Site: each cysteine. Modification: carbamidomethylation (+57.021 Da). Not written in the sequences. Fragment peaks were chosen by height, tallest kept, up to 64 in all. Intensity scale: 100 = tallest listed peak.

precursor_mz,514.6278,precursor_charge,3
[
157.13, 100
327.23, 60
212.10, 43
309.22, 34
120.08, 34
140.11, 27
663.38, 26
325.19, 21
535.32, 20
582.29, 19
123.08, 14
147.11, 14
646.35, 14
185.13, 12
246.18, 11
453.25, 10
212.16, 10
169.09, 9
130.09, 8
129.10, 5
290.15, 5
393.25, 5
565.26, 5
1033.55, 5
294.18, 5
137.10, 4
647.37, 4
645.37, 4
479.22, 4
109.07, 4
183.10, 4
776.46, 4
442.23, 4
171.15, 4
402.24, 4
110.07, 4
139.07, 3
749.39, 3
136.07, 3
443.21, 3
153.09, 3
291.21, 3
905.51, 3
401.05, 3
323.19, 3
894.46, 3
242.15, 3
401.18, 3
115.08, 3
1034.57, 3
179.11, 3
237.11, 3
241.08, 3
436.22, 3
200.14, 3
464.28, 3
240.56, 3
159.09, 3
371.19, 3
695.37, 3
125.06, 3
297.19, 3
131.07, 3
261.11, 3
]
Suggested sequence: ALPNIQEIQAAFVK (prob. 0.99)
Modified residues: none; Formula: C71H116N18O20; Monoisotopic mass: 1540.8613 Da; Precursor error: +0.2 ppm; Matched intensity: 59%; Bond coverage: 10 of 13; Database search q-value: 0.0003; Protein match: Myotubularin-related protein 10 (Mtmr10, Q7TPM9); Location: 331-344; Organism: Mus musculus
Explained peaks:
157.13 a2+
212.10 internal PN
120.08 imm. F
663.38 y6+
325.19 internal LPN
535.32 y5+
582.29 internal PNIQE
147.11 y1+
646.35 y6-NH3+
185.13 b2+
246.18 y2+
453.25 internal PNIQ
130.09 y1-NH3+
129.10 y1-H2O+
290.15 internal AAF
393.25 y3+
1033.55 y9+
776.46 y7+
442.23 internal EIQA
749.39 b7-NH3+
905.51 y8+
242.15 internal IQ
464.28 y4+
371.19 internal IQE
695.37 internal PNIQEI

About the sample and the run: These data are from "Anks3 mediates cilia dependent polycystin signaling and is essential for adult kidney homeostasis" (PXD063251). organism=Mus musculus. Sample conditions: strain: Pkd1 flox/flox; Pax8rtTA; TetOCre; material: primary kidney cell culture; extract: anti-Anks3 immunoprecipitate, 75 kDa gel band. Proteins were proteolysed with trypsin. The instrument used was Q Exactive Plus.